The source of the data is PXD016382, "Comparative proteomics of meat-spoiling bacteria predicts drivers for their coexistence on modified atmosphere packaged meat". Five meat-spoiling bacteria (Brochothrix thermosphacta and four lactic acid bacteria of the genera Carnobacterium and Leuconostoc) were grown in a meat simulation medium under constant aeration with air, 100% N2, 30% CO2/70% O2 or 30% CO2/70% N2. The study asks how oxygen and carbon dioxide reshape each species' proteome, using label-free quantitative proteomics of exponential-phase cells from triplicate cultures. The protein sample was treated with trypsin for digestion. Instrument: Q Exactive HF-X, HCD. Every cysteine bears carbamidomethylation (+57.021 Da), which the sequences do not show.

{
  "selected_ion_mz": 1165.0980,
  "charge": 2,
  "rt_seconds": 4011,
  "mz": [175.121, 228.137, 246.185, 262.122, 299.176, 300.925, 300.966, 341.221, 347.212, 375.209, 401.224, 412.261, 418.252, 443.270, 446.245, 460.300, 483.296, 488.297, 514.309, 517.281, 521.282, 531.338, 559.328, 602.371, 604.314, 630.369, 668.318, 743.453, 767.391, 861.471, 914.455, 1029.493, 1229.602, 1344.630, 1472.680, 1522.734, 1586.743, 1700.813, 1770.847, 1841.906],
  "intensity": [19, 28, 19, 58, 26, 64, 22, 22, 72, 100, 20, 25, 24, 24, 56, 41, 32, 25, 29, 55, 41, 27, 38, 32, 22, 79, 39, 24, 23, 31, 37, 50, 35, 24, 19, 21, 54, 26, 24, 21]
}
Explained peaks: y2 (246.19) | y5 (521.28) | y6 (668.32) | y7 (767.39) | y8 (914.46) | y9 (1029.49) | y11 (1229.60) | y12 (1344.63) | y13 (1472.68) | y14 (1586.74) | y16 (1770.85) | y17 (1841.91) | b3 (262.12) | b4 (375.21) | b5 (488.30) | b6 (559.33) | b7 (630.37) | b8 (743.45) | y14-CH4SO (1522.73) | a4 (347.21) | a5 (460.30) | a6 (531.34) | a7 (602.37) | internal-LN (228.14) | internal-ALN (299.18) | internal-GGLI (341.22)
Possible peptides:
* FGGLIAALNQDSIDFVM[+15.9949]SGMVK [near certain]
Elemental formula: C103H165N25O32S2; Precursor error: +13.8 ppm; Share of listed intensity explained: 68%